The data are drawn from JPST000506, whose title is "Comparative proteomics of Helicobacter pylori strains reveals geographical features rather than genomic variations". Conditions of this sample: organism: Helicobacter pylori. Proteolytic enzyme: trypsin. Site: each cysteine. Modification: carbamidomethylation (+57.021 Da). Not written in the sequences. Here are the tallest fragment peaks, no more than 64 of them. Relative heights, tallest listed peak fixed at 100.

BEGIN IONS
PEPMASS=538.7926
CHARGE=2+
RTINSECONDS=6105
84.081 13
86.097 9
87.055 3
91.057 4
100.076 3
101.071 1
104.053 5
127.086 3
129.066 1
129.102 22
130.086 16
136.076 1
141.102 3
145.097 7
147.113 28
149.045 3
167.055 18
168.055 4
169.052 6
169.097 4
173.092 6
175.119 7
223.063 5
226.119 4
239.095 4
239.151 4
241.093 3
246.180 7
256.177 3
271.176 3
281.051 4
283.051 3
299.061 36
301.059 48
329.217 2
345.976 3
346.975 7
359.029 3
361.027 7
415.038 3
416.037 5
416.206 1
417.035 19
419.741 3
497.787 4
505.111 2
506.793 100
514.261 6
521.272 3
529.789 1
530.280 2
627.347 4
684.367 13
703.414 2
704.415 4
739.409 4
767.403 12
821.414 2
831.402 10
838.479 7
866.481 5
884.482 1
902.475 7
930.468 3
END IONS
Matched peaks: 506.79 [prec-CH4SO^2], 147.11 [y1], 129.10 [y1-H2O], 130.09 [y1-NH3], 684.37 [b6], 84.08 [immonium K-NH3], 767.40 [b7-CH4SO], 831.40 [b7], 86.10 [immonium L/I], 246.18 [y2], 902.48 [a8], 514.26 [b4], 104.05 [immonium M], 239.15 [b2-NH3], 627.35 [b5], 930.47 [b8], 256.18 [b2], 329.22 [y3-CH4SO], 530.28 [prec-NH3^2], 821.41 [y7], 529.79 [prec-H2O^2], 416.21 [b7^2]
First choice: VREELGM[Oxidation]VK
Probability correct: 99%
Modifications: oxidation on M7; Error: +1.0 ppm; Share of listed intensity explained: 51%; Bonds covered: 6 of 8; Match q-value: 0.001; Source protein: LPP20 lipoprotein (lpp20, P0A0V0); Precursor neutral mass: 1075.571 Da; Stretches of unproven order: V1-R2